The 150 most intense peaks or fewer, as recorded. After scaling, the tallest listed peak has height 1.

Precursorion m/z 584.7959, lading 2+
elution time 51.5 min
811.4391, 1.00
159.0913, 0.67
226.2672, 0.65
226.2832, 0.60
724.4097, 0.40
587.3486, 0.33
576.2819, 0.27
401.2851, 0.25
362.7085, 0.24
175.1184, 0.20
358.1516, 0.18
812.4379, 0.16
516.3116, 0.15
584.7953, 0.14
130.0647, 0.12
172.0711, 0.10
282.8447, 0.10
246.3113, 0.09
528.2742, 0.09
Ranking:
1. NGWSHADLLR	99%
Molecular formula: C51H77N17O15 | Bonds covered: 7 of 9 | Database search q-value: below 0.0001 | Precursor neutral mass: 1167.577 Da | Order not shown by the fragments: N1-G2
Peak annotations: 159.09 = imm W; 172.07 = b_2; 175.12 = y_1; 358.15 = b_3; 362.71 = y_6++; 401.29 = y_3; 516.31 = y_4; 576.28 = precursor-NH3++; 584.80 = precursor++; 587.35 = y_5; 724.41 = y_6; 811.44 = y_7; 812.44 = y_7 iso1

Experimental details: Species listed for the study: Synechocystis sp. PCC 6803 and Chlamydomonas reinhardtii. The sample: extract: co-immunoprecipitation eluate, in-gel trypsin digest. The protease used was trypsin. Frag. method: HCD.